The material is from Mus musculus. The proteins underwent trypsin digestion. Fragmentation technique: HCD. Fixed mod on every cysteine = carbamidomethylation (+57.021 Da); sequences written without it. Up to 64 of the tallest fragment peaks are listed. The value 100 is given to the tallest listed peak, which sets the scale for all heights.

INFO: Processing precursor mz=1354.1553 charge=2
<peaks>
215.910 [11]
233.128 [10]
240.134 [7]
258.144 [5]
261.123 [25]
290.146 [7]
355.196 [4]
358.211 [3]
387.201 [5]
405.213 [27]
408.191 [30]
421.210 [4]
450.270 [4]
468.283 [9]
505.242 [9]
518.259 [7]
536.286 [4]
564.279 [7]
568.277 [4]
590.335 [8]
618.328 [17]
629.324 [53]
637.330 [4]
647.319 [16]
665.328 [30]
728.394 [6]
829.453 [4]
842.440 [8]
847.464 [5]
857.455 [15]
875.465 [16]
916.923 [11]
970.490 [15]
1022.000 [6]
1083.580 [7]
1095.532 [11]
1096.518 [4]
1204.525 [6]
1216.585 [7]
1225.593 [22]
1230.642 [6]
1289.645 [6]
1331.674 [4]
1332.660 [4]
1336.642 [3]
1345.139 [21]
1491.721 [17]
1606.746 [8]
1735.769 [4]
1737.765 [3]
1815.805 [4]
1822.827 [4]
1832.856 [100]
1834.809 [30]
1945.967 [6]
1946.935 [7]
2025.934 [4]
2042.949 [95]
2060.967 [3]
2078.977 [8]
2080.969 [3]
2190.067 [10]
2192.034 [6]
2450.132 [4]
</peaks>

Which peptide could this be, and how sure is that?
EKPYFPIPEDCTFIQNVPLEDR
Confidence in the match: 0.99
Close rivals: none in contention

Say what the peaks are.
1832.856 → y15+
2042.949 → y17+
629.324 → y5+
408.191 → internal PYF
665.328 → b5+
261.123 → internal PY
1225.593 → y20++
1345.139 → precursor-H2O++
1491.721 → y12+
618.328 → internal PYFPI
647.319 → b5-H2O+
875.465 → b7+
970.490 → y8+
857.455 → b7-H2O+
916.923 → y15++
1095.532 → y18++
2190.067 → y18+
233.128 → internal PY-CO
505.242 → internal PYFP
842.440 → y7+
1606.746 → y13+
2078.977 → b17+
1083.580 → y9+
518.259 → b4+
240.134 → b2-H2O+
1216.585 → b10+
290.146 → y2+
1022.000 → y17++
728.394 → y6+
1289.645 → y21++
1230.642 → y10+
258.144 → b2+
847.464 → a7+
2025.934 → y17-NH3+
536.286 → internal KPYF
1735.769 → y14+
355.196 → b3+
1331.674 → y11+
2450.132 → y20+
1815.805 → y15-NH3+
637.330 → a5+
2060.967 → b17-H2O+
358.211 → internal FPI

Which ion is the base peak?
m/z 1832.856 is y15+: the last 15 residues (PEDCTFIQNVPLEDR), charge 1+.

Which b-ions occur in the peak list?
b2, b3, b4, b5, b7, b10 and b17.

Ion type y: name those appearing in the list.
y2, y5, y6, y7, y8, y9, y10, y11, y12, y13, y14, y15, y17, y18, y20 and y21.